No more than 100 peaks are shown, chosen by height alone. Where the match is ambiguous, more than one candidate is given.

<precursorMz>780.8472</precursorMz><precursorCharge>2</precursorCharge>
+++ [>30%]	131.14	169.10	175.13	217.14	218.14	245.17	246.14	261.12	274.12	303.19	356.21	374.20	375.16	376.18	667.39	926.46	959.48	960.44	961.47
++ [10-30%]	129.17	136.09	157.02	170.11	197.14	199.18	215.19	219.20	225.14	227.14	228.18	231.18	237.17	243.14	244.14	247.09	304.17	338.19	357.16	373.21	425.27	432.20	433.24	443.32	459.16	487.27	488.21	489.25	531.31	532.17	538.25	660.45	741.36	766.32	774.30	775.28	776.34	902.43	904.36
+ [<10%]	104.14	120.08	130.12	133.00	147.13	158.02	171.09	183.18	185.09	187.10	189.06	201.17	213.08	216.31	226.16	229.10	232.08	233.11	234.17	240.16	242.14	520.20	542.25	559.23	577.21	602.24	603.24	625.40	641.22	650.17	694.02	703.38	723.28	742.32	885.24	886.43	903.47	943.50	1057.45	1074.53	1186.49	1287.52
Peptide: LC(cam)TEMC(cam)VEISYR - 99%
Chemical formula: C64H105N17O22S3; Calculated mass: 1559.6782 Da; Error: +1.0 ppm; Cleavages seen: 10 of 11; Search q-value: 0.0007; Neutral mass: 1559.680 Da; Order not fixed by the main ion series: L1-C2
Matched peaks:
- M immonium, 104.14
- Y immonium, 136.09
- y_1-H2O, 157.02
- y_1, 175.13
- b_2, 274.12
- y_2, 338.19
- y_3, 425.27
- y_4, 538.25
- y_5, 667.39
- y_6, 766.32
- y_7, 926.46
- y_8, 1057.45
- y_9, 1186.49
- y_10, 1287.52

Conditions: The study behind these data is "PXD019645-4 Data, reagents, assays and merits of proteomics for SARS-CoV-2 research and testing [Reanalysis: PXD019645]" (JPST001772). Digested with trypsin. The mass spectrometer was Orbitrap Fusion Lumos. Low-resolution MS/MS; allow 0.5 m/z on fragment masses.